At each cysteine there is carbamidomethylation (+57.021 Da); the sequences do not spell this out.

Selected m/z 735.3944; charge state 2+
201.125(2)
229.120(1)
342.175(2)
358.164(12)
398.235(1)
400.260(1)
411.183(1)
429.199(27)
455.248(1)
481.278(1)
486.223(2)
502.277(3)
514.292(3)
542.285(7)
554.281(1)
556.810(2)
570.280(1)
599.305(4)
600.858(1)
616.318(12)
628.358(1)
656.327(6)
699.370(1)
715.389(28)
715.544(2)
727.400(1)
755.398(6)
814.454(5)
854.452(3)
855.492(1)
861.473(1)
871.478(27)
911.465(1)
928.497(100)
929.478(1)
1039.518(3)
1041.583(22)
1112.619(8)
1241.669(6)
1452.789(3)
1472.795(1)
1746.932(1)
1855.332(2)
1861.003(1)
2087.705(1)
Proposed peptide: DIEAIGGVVNAQAGR
Confidence: 0.99
Intensity explained: 89%; Order not shown by the fragments: D1-I2, A11-R15
Fragment matches: y_10 (928.497); y_7 (715.389); y_9 (871.478); b_4 (429.199); y_11 (1041.583); b_3 (358.164); y_6 (616.318); y_12 (1112.619); b_5 (542.285); b_7 (656.327); y_13 (1241.669); b_8 (755.398); y_8 (814.454); b_6 (599.305); a_5 (514.292); y_5 (502.277); y_12(2+) (556.810); a_2 (201.125); a_8 (727.400); b_2 (229.120); y_10-NH3 (911.465); b_4-H2O (411.183)

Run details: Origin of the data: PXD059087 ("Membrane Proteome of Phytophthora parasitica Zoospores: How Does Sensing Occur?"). The sample under study is from Phytophthora nicotianae. Sample conditions: material: zoospore flagella membrane fraction; time: zoospore stage; medium: V8 liquid medium, then 2% water agar for 7 days, zoospores released in water; extract: membrane-enriched (Mem-PER), SDS-PAGE gel band in-gel tryptic digest. Proteolytic enzyme: trypsin. The instrument in this experiment was timsTOF Pro.